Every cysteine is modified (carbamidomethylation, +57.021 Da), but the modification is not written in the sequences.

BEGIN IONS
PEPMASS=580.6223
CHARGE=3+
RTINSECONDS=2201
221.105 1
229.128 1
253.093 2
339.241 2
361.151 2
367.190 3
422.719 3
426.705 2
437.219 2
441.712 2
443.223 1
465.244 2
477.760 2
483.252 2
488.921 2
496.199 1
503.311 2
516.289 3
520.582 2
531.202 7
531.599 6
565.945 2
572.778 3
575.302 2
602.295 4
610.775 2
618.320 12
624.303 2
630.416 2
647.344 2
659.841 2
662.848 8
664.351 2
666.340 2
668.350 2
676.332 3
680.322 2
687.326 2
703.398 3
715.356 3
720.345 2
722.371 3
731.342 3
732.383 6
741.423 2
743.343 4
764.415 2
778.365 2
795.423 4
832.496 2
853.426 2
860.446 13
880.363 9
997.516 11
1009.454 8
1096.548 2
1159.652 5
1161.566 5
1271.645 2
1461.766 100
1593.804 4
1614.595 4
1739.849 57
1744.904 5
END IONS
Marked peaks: 618.320 y5; 860.446 y7; 997.516 y8; 662.848 y11²⁺; 531.599 y13³⁺; 531.202 b4; 743.343 b6; 1009.454 b8; 722.371 y12-H2O²⁺; 715.356 a6; 1739.849 p; 253.093 int(HD); 465.244 int(HDIV)
Peptide call: FMHDIVHELDLNTR
Match probability: 99%
Modified residues: none; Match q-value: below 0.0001; Protein's organism: Flavobacterium johnsoniae; Observed mass: 1738.845 Da

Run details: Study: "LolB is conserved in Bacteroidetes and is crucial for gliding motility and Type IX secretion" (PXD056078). The sample was prepared from Flavobacterium johnsoniae. Protein cleavage by trypsin. MS instrument: timsTOF Pro.